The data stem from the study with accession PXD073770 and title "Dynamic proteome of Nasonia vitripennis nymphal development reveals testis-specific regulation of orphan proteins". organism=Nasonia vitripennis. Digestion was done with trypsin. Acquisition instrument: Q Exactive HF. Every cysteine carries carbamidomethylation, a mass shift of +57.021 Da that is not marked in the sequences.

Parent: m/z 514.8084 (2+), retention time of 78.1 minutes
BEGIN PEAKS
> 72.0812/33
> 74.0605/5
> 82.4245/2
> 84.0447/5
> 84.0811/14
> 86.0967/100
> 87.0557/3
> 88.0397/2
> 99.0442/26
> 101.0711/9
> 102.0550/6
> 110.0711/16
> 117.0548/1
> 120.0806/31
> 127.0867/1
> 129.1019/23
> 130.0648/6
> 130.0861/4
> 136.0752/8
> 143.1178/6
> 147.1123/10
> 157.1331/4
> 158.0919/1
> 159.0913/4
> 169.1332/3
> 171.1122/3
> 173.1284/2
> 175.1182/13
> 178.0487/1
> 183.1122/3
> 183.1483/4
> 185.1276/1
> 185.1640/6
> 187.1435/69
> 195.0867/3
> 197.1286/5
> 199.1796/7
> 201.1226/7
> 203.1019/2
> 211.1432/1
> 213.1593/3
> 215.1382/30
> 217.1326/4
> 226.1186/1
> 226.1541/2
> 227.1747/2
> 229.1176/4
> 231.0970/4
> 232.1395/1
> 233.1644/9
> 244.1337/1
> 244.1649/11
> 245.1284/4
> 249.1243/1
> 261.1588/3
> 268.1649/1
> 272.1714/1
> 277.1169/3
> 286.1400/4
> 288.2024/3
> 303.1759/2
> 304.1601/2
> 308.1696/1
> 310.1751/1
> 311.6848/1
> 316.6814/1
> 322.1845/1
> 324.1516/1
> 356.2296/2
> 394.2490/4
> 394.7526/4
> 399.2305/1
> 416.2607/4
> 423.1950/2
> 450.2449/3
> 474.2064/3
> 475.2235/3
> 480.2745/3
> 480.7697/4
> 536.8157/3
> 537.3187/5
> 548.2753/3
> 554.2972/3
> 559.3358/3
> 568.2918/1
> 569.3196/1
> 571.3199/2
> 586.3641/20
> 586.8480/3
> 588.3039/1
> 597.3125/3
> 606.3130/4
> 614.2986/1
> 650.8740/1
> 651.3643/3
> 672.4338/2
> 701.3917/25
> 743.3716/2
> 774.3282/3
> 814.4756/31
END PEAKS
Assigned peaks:
- a1+, 74.0605
- Imm-Q-NH3, 84.0447
- Imm-L/I, 86.0967
- Imm-D, 88.0397
- Imm-Q, 101.0711
- int. GL-CO, 143.1178
- y1-NH3+, 158.0919
- int. GL, 171.1122
- y1+, 175.1182
- a2+, 187.1435
- b2-H2O+, 197.1286
- int. LL-CO, 199.1796
- int. LD-CO, 201.1226
- b2+, 215.1382
- int. LL, 227.1747
- int. LD, 229.1176
- int. LDG, 286.1400
- y2+, 303.1759
- y3-NH3+, 399.2305
- y3+, 416.2607
- y5+, 586.3641
- y6+, 701.3917
- y7+, 814.4756
Top hit: TLLDGLLQR (very high, 99%)
PTMs: none
Chemical formula: C45H81N13O14
Calculated monoisotopic mass: 1027.6026 Da
Precursor error: -0.3 ppm
Intensity explained: 50%
Backbone bonds with an ion: 6 of 8
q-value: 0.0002
From protein: G protein-coupled receptor kinase (100121113, A0A7M7G5B9)
Protein positions: 424-432
Residues the ladder does not order: T1-L2, G5-L6